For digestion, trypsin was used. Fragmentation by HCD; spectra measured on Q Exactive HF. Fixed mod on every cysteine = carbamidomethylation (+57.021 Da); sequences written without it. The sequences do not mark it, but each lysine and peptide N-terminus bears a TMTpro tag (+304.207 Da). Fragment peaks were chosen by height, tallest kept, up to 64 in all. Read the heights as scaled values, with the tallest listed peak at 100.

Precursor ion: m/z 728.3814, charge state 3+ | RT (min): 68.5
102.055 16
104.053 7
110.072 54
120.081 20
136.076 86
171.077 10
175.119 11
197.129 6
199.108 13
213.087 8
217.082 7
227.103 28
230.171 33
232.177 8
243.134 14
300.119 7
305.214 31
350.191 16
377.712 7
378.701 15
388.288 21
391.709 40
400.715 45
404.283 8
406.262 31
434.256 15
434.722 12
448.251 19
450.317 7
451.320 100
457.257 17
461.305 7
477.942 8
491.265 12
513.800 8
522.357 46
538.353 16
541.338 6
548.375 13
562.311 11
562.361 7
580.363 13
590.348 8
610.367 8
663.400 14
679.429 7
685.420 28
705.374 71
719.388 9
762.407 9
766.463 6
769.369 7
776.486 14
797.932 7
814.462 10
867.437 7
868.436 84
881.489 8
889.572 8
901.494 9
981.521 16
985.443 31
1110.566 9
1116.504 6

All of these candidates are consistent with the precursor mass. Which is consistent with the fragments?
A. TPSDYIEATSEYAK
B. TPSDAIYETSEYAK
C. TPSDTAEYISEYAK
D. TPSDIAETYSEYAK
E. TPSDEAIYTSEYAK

Answer: A

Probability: 99%
Interpreted peaks: 102.055 -> imm. E, 136.076 -> imm. Y, 217.082 -> internal SE, 243.134 -> internal IE, 300.119 -> internal PSD, 305.214 -> intact tag, 406.262 -> b1, 451.320 -> y1, 522.357 -> y2, 590.348 -> b3, 685.420 -> y3, 705.374 -> b4, 814.462 -> y4, 868.436 -> b5, 901.494 -> y5, 981.521 -> b6, 1110.566 -> b7